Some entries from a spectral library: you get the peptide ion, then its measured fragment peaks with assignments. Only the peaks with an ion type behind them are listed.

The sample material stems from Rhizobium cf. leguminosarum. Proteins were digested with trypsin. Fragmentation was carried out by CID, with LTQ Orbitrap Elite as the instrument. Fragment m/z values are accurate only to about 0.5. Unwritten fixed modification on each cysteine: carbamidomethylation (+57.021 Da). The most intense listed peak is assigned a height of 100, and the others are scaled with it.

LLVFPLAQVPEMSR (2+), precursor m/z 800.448
326.1  9 = b3
393.1  2 = y3
445.1  10 = a4
473.2  9 = b4
564.1  40 = y10++
619.2  40 = y5
620.1  10 = y5 13C
637.7  49 = y11++
683.3  4 = b6
687.3  6 = y12++
718.3  14 = y6
719.2  5 = y6 13C
754.4  7 = b7
755.4  4 = b7 13C
829.3  2 = y7-NH3
846.3  13 = y7
847.3  8 = y7 13C
865.4  2 = b8-NH3
882.5  8 = b8
883.4  4 = b8 13C
917.4  14 = y8
981.5  26 = b9
982.5  12 = b9 13C
1030.5  4 = y9
1031.4  3 = y9 13C
1127.5  100 = y10
1128.5  42 = y10 13C
1274.5  15 = y11
1275.6  9 = y11 13C
1373.5  5 = y12
1425.6  2 = b13
Estimated confidence: secure, 99%

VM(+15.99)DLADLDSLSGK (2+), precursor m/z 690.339
246.8  9 = b2
361.9  29 = b3
404.0  8 = y4
447.0  20 = a4
475.1  16 = b4
491.1  16 = y5
518.0  8 = a5
546.0  15 = b5
589.1  9 = y6-NH3
606.0  55 = y6
640.9  13 = y12++
643.2  6 = b6-H2O
661.1  8 = b6
681.3  19 = prec-H2O++
719.2  23 = y7
720.3  10 = y7 13C
756.3  6 = b7-H2O
774.2  10 = b7
834.3  52 = y8
835.2  16 = y8 13C
905.3  100 = y9
906.3  29 = y9 13C
1018.3  14 = y10
1019.4  10 = y10 13C
1133.4  86 = y11
1134.4  35 = y11 13C
Estimated confidence: secure, 99%

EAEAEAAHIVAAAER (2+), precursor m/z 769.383
311.9  8 = b3-H2O
329.9  3 = b3
375.0  5 = y3
383.0  8 = b4-H2O
383.9  3 = b4-H2O 13C
401.0  4 = b4
433.7  3 = y8++
446.0  9 = y4
512.0  7 = b5-H2O
517.2  20 = y5
518.1  7 = y5 13C
583.1  6 = b6-H2O
601.1  4 = b6
604.7  26 = y12++
616.2  37 = y6
617.2  8 = y6 13C
654.2  5 = b7-H2O
669.7  14 = y13++
672.2  5 = b7
673.2  3 = b7 13C
729.2  28 = y7
730.3  11 = y7 13C
760.3  100 = prec-H2O++
791.2  9 = b8-H2O
792.2  2 = b8-H2O 13C
809.3  20 = b8
810.3  6 = b8 13C
866.4  50 = y8
867.4  25 = y8 13C
894.3  3 = a9
904.3  8 = b9-H2O
905.3  4 = b9-H2O 13C
922.4  22 = b9
923.3  7 = b9 13C
937.4  39 = y9
938.4  17 = y9 13C
1003.4  4 = b10-H2O
1004.4  3 = b10-H2O 13C
1008.4  35 = y10
1009.4  15 = y10 13C
1021.4  16 = b10
1074.4  2 = b11-H2O
1092.3  5 = b11
1093.5  4 = b11 13C
1137.5  10 = y11
1138.5  6 = y11 13C
1163.5  5 = b12
1164.5  3 = b12 13C
1208.6  4 = y12
1234.6  4 = b13
1235.5  3 = b13 13C
1363.5  2 = b14
Estimated confidence: secure, 99%

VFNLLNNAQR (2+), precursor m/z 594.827
303.1  14 = y2
361.0  28 = b3
374.1  28 = y3
375.0  8 = y3 13C
446.1  25 = a4
471.1  15 = y4-NH3
471.6  38 = y8++
474.2  30 = b4
475.1  8 = b4 13C
488.1  33 = y4
570.2  30 = b5-NH3
571.3  11 = b5-NH3 13C
586.1  86 = prec-H2O++
602.2  100 = y5
603.2  25 = y5 13C
684.2  8 = b6-NH3
701.3  11 = b6
715.3  100 = y6
716.2  23 = y6 13C
815.2  14 = b7
828.3  30 = y7
829.2  8 = y7 13C
886.4  13 = b8
942.4  70 = y8
943.3  15 = y8 13C
997.4  10 = b9-NH3
998.3  7 = b9-NH3 13C
1014.4  8 = b9
1015.4  6 = b9 13C
Estimated confidence: secure, 99%

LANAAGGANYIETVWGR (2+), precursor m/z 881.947
370.1  12 = b4
418.1  42 = y3
419.1  7 = y3 13C
424.0  9 = b5-NH3
441.2  9 = b5
481.2  7 = b6-NH3
517.2  33 = y4
518.2  12 = y4 13C
538.2  7 = b7-NH3
609.3  12 = b8-NH3
618.2  40 = y5
619.3  10 = y5 13C
723.3  10 = b9-NH3
740.2  10 = b9
747.3  54 = y6
748.3  18 = y6 13C
860.4  54 = y7
861.4  18 = y7 13C
873.0  14 = prec-H2O++
903.4  14 = b10
999.4  18 = b11-NH3
1000.5  7 = b11-NH3 13C
1016.4  17 = b11
1017.5  12 = b11 13C
1023.5  39 = y8
1024.6  14 = y8 13C
1128.5  7 = b12-NH3
1137.5  77 = y9
1138.5  30 = y9 13C
1145.6  13 = b12
1146.6  11 = b12 13C
1208.6  30 = y10
1209.6  9 = y10 13C
1246.5  36 = b13
1247.6  13 = b13 13C
1265.6  38 = y11
1266.6  16 = y11 13C
1322.7  100 = y12
1323.6  63 = y12 13C
1327.7  18 = b14-H2O
1328.6  19 = b14-NH3
1329.7  12 = b14-NH3 13C
1345.7  20 = b14
1346.7  18 = b14 13C
1393.7  46 = y13
1394.7  21 = y13 13C
1446.7  6 = y14-H2O
1514.8  7 = b15-NH3
1531.8  23 = b15
1532.7  24 = b15 13C
Estimated confidence: secure, 99%

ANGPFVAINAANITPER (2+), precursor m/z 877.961
401.0  69 = y3
402.0  13 = y3 13C
469.1  9 = b5-H2O
470.0  17 = b5-NH3
502.1  85 = y4
503.0  23 = y4 13C
568.0  6 = b6-H2O
569.0  29 = b6-NH3
570.1  10 = b6-NH3 13C
586.1  11 = b6
615.2  11 = y5
616.2  5 = y5 13C
640.1  16 = b7-NH3
729.2  35 = y6
730.2  15 = y6 13C
752.2  8 = b8-H2O
753.2  24 = b8-NH3
754.1  8 = b8-NH3 13C
756.8  16 = y14++
770.2  8 = b8
785.3  16 = y15++
800.3  21 = y7
801.2  11 = y7 13C
842.4  9 = y16++
868.8  18 = prec-H2O++
871.3  11 = y8
938.3  7 = b10-NH3
955.2  6 = b10
985.4  58 = y9
986.4  38 = y9 13C
1009.3  10 = b11-NH3
1026.4  13 = b11
1027.3  6 = b11 13C
1098.4  43 = y10
1099.4  27 = y10 13C
1152.4  8 = y11-NH3
1169.4  100 = y11
1170.5  63 = y11 13C
1235.4  9 = b13-H2O
1236.4  25 = b13-NH3
1237.4  22 = b13-NH3 13C
1253.5  41 = b13
1254.5  26 = b13 13C
1268.6  11 = y12
1269.5  8 = y12 13C
1336.5  8 = b14-H2O
1337.5  19 = b14-NH3
1338.4  9 = b14-NH3 13C
1354.5  30 = b14
1355.5  19 = b14 13C
Estimated confidence: secure, 99%